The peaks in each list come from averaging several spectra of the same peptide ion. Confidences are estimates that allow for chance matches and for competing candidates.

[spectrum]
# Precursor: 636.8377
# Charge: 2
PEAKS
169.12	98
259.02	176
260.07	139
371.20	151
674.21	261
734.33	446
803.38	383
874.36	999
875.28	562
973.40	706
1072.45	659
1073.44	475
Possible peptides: {"TVVVAEEEPATK": "good"}
Mods: none; Calculated mass: 1271.6609 Da; Bond coverage: 5 of 11; Residues the ladder does not order: T1-V2, E7-K12
What each peak is:
y8 874.36
y9 973.40
y10 1072.45
y8 iso1 875.28
y10 iso1 1073.44
y7 803.38
y6 674.21
a4 371.20

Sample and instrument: The specimen is from Zea mays. Fragment ions were generated by HCD. The fragment scans are low resolution (about ±0.5 m/z).